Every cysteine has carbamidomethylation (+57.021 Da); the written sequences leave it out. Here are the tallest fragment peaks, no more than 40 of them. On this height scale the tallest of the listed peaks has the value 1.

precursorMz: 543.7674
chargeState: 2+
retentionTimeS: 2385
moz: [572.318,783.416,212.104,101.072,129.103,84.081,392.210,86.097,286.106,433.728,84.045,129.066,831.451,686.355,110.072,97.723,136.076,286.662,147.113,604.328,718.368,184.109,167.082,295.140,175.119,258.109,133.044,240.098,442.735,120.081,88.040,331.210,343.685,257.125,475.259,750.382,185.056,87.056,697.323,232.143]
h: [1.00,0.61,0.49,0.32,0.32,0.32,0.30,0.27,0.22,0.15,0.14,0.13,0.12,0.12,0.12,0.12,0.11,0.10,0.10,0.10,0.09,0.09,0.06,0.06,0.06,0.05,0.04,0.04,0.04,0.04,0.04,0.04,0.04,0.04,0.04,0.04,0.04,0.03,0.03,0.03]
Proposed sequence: DSTPNPGSVGR
Confidence in the match: very high
Alternatives: none
Theoretical neutral mass: 1085.5102 Da
Error: +9.3 ppm
Explained intensity: 56%
Bond coverage: 8 of 10
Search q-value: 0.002
Observed mass: 1085.520 Da
What each peak is: y1 = 175.119, y2 = 232.143, y3 = 331.210, y5 = 475.259, y6 = 572.318, y6++ = 286.662, y7 = 686.355, y7++ = 343.685, y8 = 783.416, y8++ = 392.210, y9++ = 442.735, y9-H2O++ = 433.728, b2-H2O = 185.056, b3-H2O = 286.106, a1 = 88.040, internal PN-CO = 184.109, internal PN = 212.104, immonium N = 87.056

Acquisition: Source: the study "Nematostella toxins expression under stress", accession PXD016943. The specimen is from Nematostella vectensis. The sample: material: whole polyps (3 females pooled); strain: North Carolina population; treatment: control (20 °C, normal conditions). The protease used was trypsin. Instrument: Q Exactive; fragmentation: HCD.